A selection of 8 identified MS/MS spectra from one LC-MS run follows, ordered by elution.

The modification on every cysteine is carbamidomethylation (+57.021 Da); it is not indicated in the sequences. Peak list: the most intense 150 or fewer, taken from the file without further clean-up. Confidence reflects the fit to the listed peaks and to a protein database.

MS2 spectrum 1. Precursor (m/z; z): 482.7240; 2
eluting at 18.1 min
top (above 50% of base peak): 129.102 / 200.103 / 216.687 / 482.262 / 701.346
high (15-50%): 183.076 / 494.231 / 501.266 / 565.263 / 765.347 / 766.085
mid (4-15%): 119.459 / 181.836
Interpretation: AQAEAAEM[+15.9949]K, good
Ion assignments:
494.231 y4
565.263 y5 +A
765.347 y7 +AE
200.103 b2 +AQ
129.102 y1-H2O
501.266 y5-CH4SO
701.346 y7-CH4SO
183.076 b2-NH3

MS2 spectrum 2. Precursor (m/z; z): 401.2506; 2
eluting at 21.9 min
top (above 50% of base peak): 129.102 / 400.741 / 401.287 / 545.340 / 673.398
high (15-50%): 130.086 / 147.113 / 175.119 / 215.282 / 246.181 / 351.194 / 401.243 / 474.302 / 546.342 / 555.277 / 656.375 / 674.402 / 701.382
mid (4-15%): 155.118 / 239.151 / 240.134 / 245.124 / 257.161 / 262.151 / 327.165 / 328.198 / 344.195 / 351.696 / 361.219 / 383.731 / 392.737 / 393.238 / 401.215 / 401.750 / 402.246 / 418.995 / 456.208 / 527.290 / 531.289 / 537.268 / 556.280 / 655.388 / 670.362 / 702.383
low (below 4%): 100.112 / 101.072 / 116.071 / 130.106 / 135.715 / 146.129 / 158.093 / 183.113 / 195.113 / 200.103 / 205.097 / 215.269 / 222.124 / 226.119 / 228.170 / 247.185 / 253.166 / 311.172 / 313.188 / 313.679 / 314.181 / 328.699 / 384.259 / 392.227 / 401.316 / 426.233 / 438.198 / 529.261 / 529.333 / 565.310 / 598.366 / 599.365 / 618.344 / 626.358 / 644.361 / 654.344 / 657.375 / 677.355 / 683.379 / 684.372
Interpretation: KQAIVSR, firm
Ion assignments:
175.119 y1 +R
262.151 y2 +S
361.219 y3 +V
474.302 y4 +I
545.340 y5 +A
673.398 y6 +Q
257.161 b2 +KQ
328.198 b3 +A
158.093 y1-NH3
245.124 y2-NH3
344.195 y3-NH3
655.388 y6-H2O
656.375 y6-NH3
239.151 b2-H2O
240.134 b2-NH3
311.172 b3-NH3
392.737 parent-NH3^2
200.103 internal-QA
313.188 internal-QAI
101.072 imm. Q
393.238 parent-NH3^2+i
546.342 y5+i
657.375 y6-NH3+i
674.402 y6+i

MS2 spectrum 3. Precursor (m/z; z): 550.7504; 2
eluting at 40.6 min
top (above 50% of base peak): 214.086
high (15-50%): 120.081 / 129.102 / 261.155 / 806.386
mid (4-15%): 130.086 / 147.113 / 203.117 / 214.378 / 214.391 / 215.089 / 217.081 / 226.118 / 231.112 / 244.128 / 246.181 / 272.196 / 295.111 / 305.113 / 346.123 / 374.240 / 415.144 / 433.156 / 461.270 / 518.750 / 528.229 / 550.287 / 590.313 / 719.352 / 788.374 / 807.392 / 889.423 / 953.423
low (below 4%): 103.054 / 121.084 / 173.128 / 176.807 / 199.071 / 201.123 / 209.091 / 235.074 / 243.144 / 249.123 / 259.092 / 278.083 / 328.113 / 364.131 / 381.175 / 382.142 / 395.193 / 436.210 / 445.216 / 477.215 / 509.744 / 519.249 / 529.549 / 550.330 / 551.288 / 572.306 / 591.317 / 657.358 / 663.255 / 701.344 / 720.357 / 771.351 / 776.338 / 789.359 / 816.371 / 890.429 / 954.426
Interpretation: FM[+15.9949]SEESLNK, firm
Ion assignments:
147.113 y1 +K
261.155 y2 +N
374.240 y3 +L
461.270 y4 +S
590.313 y5 +E
719.352 y6 +E
806.386 y7 +S
953.423 y8 +M[+15.9949]
477.215 y8^2
295.111 b2 +FM[+15.9949]
382.142 b3 +S
129.102 y1-H2O
130.086 y1-NH3
243.144 y2-H2O
244.128 y2-NH3
572.306 y5-H2O
701.344 y6-H2O
788.374 y7-H2O
789.359 y7-NH3
889.423 y8-CH4SO
445.216 y8-CH4SO^2
231.112 b2-CH4SO
364.131 b3-H2O
518.750 parent-CH4SO^2
173.128 internal-SL-CO
199.071 internal-SE-H2O
201.123 internal-SL
217.081 internal-SE
235.074 internal-M[+15.9949]S
259.092 internal-EE
328.113 internal-SEE-H2O
346.123 internal-SEE
433.156 internal-SEES
120.081 imm. F
121.084 imm. F+i
519.249 parent-CH4SO^2+i
591.317 y5+i
720.357 y6+i
807.392 y7+i
890.429 y8-CH4SO+i
954.426 y8+i

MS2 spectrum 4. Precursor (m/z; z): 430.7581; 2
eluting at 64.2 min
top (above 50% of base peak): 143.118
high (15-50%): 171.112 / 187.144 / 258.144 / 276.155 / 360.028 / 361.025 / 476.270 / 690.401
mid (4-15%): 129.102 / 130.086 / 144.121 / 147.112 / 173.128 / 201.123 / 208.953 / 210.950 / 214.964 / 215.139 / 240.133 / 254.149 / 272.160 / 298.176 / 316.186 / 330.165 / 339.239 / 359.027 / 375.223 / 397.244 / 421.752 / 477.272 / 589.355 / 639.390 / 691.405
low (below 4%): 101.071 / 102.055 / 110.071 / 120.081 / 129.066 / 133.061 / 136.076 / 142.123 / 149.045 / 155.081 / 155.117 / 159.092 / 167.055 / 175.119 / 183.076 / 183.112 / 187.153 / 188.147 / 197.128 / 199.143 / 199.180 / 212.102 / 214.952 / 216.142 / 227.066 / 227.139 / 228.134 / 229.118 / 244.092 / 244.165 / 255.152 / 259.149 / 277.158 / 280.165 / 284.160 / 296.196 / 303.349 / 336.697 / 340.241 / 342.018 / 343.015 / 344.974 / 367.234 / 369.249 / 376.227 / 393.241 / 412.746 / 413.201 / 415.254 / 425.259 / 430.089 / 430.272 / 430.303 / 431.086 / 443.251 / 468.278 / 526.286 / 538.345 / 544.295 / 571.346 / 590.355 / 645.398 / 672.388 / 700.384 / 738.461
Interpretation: GITITVEK, firm
Ion assignments:
147.112 y1 +K
276.155 y2 +E
375.223 y3 +V
476.270 y4 +T
589.355 y5 +I
690.401 y6 +T
171.112 b2 +GI
272.160 b3 +T
129.102 y1-H2O
130.086 y1-NH3
258.144 y2-H2O
571.346 y5-H2O
672.388 y6-H2O
336.697 y6-H2O^2
393.241 y7-H2O^2
254.149 b3-H2O
367.234 b4-H2O
468.278 b5-H2O
143.118 a2
244.165 a3
421.752 parent-H2O^2
173.128 internal-TV-CO
183.112 internal-TV-H2O
187.144 internal-IT-CO
197.128 internal-IT-H2O
201.123 internal-TV
215.139 internal-IT
229.118 internal-VE
298.176 internal-TIT-H2O
316.186 internal-TIT
330.165 internal-TVE
415.254 internal-TITV
443.251 internal-ITVE
102.055 imm. E
144.121 a2+i
188.147 internal-IT-CO+i
216.142 internal-IT+i
255.152 b3-H2O+i
259.149 y2-H2O+i
277.158 y2+i
376.227 y3+i
477.272 y4+i
590.355 y5+i
691.405 y6+i

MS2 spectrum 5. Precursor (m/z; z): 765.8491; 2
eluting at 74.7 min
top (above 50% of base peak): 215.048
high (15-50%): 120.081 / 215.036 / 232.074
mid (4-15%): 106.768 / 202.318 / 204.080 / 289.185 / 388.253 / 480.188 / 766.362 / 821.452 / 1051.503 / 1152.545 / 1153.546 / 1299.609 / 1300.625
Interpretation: ACFTDDFQGTVAAK, good
Ion assignments:
289.185 y3 +AAK
388.253 y4 +V
821.452 y8
1051.503 y10 +DD
1152.545 y11 +T
1299.609 y12 +F
232.074 b2 +AC
480.188 b4 +FT
204.080 a2
120.081 imm. F
1153.546 y11+i

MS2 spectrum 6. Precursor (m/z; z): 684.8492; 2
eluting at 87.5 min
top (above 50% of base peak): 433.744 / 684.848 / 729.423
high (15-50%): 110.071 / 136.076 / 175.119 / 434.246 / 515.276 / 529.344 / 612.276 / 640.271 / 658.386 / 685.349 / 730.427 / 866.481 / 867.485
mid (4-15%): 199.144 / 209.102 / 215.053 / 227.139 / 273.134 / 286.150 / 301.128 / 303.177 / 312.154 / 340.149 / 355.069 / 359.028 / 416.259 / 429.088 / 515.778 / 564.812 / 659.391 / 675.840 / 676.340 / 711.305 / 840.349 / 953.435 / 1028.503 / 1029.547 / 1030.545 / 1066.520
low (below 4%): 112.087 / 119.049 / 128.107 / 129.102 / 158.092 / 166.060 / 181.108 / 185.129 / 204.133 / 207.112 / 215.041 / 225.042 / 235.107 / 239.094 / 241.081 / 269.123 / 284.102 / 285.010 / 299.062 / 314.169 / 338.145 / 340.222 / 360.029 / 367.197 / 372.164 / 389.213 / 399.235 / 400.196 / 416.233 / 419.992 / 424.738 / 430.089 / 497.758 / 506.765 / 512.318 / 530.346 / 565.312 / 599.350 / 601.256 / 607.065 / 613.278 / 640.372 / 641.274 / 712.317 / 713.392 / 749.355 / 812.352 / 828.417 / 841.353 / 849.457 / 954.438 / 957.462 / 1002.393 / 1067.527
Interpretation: [-17.0265]-QEVYHAELLQR, firm
Ion assignments:
175.119 y1 +R
303.177 y2 +Q
416.259 y3 +L
529.344 y4 +L
658.386 y5 +E
729.423 y6 +A
866.481 y7 +H
433.744 y7^2
1029.547 y8 +Y
515.276 y8^2
564.812 y9^2 +V
241.081 b2 +[-17.0265]-QE
340.149 b3 +V
640.271 b5 +YH
711.305 b6 +A
840.349 b7 +E
953.435 b8 +L
1066.520 b9 +L
158.092 y1-NH3
286.150 y2-NH3
399.235 y3-NH3
512.318 y4-NH3
640.372 y5-H2O
849.457 y7-NH3
424.738 y7-H2O^2
506.765 y8-NH3^2
312.154 a3
612.276 a5
812.352 a7
675.840 parent-H2O^2
684.848 parent^2
181.108 internal-HA-CO
209.102 internal-HA
273.134 internal-YH-CO
301.128 internal-YH
314.169 internal-AEL
338.145 internal-HAE
372.164 internal-YHA
400.196 internal-VYH
110.071 imm. H
112.087 imm. R-NH3
136.076 imm. Y
434.246 y7^2+i
515.778 y8^2+i
530.346 y4+i
565.312 y9^2+i
613.278 a5+i
641.274 b5+i
659.391 y5+i
676.340 parent-H2O^2+i
685.349 parent^2+i
730.427 y6+i
841.353 b7+i
867.485 y7+i
954.438 b8+i
1030.545 y8+i
1067.527 b9+i

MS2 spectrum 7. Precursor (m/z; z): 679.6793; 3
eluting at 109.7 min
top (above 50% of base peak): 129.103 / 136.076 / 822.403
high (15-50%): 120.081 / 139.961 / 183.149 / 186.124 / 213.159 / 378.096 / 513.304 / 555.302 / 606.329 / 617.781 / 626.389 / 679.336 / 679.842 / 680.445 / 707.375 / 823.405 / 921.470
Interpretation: GKDVILIDDM[+15.9949]VDTAGTMVK, good
Ion assignments:
606.329 y6
707.375 y7 +T
822.403 y8 +D
921.470 y9 +V
186.124 b2 +GK
513.304 b5 +DVI
626.389 b6 +L
129.103 y1-H2O
213.159 internal-VI
378.096 internal-DDM[+15.9949]
823.405 y8+i

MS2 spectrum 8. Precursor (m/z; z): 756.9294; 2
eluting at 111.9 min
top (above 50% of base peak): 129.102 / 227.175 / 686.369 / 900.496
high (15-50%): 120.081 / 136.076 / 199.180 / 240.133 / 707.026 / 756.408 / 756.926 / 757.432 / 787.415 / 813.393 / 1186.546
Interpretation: KEELLLTPEELAK, good
Ion assignments:
686.369 y6
787.415 y7 +T
900.496 y8 +L
129.102 y1-H2O
240.133 b2-H2O
756.926 parent^2
757.432 parent^2+i

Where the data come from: The sample material stems from Nautilia sp. PV-1. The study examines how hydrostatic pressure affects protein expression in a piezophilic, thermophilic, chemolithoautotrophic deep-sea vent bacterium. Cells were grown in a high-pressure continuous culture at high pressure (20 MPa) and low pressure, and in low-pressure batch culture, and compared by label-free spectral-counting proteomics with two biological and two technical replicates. Conditions of this sample: strain: PV-1; material: cells; genome: NZ_CP026530. Digestion enzyme: trypsin. Analysis was carried out on Q Exactive HF.